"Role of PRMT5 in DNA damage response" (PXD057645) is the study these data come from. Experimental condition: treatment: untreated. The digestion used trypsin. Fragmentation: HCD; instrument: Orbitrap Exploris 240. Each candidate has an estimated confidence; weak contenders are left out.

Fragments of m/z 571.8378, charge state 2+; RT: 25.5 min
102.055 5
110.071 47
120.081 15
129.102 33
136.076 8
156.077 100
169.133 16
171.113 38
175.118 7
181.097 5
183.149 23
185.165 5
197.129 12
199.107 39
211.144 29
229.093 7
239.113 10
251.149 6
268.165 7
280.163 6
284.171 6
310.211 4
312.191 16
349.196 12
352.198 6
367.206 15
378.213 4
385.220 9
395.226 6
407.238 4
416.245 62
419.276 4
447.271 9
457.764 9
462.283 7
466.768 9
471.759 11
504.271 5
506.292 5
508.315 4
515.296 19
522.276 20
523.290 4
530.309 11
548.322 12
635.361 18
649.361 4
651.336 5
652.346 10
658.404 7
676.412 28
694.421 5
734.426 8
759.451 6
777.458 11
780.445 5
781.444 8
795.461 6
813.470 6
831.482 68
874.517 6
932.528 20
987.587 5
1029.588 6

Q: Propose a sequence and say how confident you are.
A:
  IPTPVIHTKH [0.99]

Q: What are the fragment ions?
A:
156.077: y1
284.171: y2
385.220: y3
522.276: y4
635.361: y5
734.426: y6
831.482: y7
416.245: y7^2+
932.528: y8
466.768: y8^2+
1029.588: y9
515.296: y9^2+
211.144: b2
312.191: b3
508.315: b5
987.587: b9
367.206: y3-H2O
504.271: y4-H2O
813.470: y7-H2O
407.238: y7-H2O^2+
457.764: y8-H2O^2+
506.292: y9-H2O^2+
183.149: a2
169.133: int. PV-CO
171.113: int. PT-CO
181.097: int. PT-H2O
197.129: int. PV
199.107: int. PT
239.113: int. HT
251.149: int. IH
310.211: int. PVI
352.198: int. IHT
395.226: int. PTPV
447.271: int. PVIH
548.322: int. PVIHT
676.412: int. PVIHTK
110.071: immonium H

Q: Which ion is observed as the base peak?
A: m/z 156.077 is assigned as y1, that is, the last residue (H), charge 1+.

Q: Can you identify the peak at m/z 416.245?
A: Peak m/z 416.245 -> y7^2+: the last 7 residues (PVIHTKH), charge 2+.

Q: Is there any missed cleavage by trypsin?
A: Missed cleavage count: 1; located after K9.